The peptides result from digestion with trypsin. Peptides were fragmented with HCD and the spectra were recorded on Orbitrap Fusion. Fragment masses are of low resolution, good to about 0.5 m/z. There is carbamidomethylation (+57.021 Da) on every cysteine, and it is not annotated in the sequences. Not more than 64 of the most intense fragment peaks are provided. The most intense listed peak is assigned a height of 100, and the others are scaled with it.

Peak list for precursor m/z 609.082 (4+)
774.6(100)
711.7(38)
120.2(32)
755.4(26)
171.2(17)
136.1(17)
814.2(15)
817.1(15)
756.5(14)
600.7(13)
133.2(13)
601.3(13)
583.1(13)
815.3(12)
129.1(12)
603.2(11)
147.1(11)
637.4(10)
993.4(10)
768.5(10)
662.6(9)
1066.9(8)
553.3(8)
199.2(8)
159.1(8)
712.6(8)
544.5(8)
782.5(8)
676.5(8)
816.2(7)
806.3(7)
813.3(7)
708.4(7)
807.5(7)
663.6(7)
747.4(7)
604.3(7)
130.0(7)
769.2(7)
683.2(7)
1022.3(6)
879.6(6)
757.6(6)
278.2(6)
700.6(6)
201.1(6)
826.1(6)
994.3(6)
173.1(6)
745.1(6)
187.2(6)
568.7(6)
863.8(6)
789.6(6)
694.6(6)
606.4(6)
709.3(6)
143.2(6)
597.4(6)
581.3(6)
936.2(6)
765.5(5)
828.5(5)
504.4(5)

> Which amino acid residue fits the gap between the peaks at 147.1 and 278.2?
The interval measures 131.1 and matches methionine (M), residue mass 131.0.

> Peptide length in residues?
20 residues.

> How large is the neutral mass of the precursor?
Taking the proton mass 1.00728 off the m/z and then multiplying by 4 gives 2432.299 Da.

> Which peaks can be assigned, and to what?
120.2: immonium F
129.1: y1-H2O
143.2: a2
147.1: y1
159.1: immonium W
171.2: b2
278.2: y2
504.4: y4
603.2: y10++ or y5
662.6: y16+++
676.5: b6
711.7: y17+++
755.4: y18+++
789.6: y6
814.2: b14-H2O++
879.6: y14++
936.2: y15++
993.4: y16++
1022.3: b17++
1066.9: y17++

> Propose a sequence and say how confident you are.
LGMFNIQHCKKLSSWVLLMK
Estimated confidence: 99%

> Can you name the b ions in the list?
b2, b6 and b17.

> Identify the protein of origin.
Alpha-1-antitrypsin (SERPINA1, P01009), residues 248 to 267.

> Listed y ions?
y1, y2, y4, y6, y14, y15, y16, y17 and y18.